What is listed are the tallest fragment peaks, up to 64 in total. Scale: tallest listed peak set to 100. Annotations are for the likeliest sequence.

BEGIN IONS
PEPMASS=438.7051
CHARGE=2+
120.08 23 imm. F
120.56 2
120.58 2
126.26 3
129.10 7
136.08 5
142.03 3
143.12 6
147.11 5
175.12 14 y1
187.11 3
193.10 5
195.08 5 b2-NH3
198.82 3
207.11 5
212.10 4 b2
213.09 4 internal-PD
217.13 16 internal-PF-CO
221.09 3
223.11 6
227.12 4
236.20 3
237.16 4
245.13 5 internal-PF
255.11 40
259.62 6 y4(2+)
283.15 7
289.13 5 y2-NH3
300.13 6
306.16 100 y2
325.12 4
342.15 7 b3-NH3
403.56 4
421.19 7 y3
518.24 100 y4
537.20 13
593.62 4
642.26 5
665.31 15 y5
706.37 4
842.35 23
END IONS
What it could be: {"NPFPDMR": "almost certain"}
Modifications: none | Chemical formula: C38H57N11O11S | Monoisotopic mass: 875.3960 Da | Explained intensity: 63% | From protein: 26S proteasome non-ATPase regulatory subunit 5 (LOC113500662, A0A7E5WAV8) | Stretches of unproven order: N1-P2

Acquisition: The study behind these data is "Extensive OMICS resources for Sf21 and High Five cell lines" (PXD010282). Species in the dataset: Spodoptera frugiperda and Trichoplusia ni. Recorded for this sample: strain: High Five; material: cells; extract: tryptic peptides, high pH reversed-phase prefractionated; method: MaxQuant Andromeda peak list, HCD FTMS. Proteolysis was carried out with trypsin. The peak lists were processed by MaxQuant, which moves fragments of known charge to their 1+ m/z.